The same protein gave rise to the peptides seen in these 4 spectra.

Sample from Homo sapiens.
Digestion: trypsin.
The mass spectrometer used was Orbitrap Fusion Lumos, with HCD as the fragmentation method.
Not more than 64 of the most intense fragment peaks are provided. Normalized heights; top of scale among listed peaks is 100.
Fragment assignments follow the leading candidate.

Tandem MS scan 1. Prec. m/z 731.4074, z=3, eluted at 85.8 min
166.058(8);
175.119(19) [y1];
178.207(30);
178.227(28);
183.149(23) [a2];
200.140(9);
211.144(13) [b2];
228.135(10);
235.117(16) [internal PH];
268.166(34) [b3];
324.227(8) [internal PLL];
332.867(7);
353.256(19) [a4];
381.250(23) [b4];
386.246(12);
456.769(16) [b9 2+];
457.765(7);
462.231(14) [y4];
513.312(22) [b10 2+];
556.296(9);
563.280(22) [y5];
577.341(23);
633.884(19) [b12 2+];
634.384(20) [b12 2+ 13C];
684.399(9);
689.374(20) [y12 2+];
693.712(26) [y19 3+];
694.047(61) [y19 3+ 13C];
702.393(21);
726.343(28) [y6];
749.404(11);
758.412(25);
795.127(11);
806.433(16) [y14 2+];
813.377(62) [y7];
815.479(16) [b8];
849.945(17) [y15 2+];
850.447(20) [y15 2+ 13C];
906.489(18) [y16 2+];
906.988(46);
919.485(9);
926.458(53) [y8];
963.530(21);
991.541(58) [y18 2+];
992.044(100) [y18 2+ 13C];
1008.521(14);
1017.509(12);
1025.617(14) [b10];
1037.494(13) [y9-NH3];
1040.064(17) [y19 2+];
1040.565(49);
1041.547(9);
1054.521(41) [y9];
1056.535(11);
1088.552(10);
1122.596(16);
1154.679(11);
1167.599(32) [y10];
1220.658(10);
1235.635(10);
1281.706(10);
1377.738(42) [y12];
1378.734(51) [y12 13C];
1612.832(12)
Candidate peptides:
1. IPGLLSPHPLLQLSYTATDR, almost certain, 99%

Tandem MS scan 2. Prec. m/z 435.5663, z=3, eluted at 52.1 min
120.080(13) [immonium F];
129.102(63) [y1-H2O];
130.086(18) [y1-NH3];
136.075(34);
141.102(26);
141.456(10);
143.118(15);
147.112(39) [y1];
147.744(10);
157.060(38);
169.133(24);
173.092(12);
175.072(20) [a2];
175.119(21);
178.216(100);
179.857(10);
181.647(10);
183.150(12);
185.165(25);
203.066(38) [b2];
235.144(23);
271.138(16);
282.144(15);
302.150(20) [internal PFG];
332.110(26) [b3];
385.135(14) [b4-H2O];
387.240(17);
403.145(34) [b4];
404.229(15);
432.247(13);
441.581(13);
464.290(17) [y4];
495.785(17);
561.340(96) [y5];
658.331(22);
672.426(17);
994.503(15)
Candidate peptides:
1. SDEAVK[GG]PFGLK, almost certain, 99%

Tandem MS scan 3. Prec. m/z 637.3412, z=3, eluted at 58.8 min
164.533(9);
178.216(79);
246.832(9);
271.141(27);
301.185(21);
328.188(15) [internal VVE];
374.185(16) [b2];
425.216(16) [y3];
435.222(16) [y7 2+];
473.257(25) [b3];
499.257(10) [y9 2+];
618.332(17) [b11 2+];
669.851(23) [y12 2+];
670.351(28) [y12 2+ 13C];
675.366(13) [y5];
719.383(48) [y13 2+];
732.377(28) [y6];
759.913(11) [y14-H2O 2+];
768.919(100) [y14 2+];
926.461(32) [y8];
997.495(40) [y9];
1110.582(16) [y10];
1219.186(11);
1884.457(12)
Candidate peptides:
1. MK[GG]VVEVLAGHGHLYSR, almost certain, 99%

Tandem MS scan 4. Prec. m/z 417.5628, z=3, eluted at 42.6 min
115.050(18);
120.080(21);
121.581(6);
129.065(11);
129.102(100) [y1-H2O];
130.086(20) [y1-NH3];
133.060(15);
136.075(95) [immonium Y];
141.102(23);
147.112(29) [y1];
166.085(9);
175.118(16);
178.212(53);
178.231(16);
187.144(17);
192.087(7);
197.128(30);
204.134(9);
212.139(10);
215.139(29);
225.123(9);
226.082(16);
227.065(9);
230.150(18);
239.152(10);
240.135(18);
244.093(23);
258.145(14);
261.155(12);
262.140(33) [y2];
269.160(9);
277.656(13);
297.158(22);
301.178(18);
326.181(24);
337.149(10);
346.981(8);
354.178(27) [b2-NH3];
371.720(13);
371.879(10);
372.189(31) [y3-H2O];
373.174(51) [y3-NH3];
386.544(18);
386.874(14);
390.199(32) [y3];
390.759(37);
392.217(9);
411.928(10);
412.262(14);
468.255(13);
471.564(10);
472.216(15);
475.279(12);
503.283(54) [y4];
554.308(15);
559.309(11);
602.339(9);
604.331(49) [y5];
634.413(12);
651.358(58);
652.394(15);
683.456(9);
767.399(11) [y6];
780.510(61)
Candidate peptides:
1. QK[GG]LYTLQDK, almost certain, 99%

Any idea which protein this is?
Fatty acid synthase (FASN, P49327).